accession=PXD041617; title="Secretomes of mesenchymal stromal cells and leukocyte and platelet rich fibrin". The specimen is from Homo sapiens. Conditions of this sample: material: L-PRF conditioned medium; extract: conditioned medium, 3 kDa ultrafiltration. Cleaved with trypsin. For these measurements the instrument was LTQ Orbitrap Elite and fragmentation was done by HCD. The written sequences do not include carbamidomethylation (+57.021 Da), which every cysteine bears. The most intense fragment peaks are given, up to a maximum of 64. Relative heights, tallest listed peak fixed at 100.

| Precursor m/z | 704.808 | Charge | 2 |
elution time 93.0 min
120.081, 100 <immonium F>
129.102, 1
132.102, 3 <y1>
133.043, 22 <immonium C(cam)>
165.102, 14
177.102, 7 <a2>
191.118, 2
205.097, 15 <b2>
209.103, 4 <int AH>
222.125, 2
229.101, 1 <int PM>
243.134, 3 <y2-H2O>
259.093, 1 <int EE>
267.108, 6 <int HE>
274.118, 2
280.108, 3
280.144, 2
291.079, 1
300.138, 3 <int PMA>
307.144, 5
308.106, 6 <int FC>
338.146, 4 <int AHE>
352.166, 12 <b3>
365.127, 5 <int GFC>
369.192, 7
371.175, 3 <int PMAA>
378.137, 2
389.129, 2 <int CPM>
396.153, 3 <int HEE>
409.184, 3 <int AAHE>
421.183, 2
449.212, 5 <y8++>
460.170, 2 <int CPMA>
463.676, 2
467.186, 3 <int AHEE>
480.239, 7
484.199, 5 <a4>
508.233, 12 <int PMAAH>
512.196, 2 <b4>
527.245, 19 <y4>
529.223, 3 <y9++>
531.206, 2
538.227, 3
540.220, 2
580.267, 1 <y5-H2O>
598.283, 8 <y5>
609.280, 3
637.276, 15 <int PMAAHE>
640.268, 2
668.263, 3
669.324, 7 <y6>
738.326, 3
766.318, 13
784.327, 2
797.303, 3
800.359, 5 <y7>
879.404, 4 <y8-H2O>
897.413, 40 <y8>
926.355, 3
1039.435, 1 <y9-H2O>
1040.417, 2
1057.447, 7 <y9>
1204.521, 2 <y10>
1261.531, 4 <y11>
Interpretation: FGFCPMAAHEEI (99%)
Chemical formula: C63H89N15O18S2
Bonds covered: 9 of 11
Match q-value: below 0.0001
Protein: Fibronectin (FN1, P02751)
Organism: Homo sapiens
Precursor neutral mass: 1407.601 Da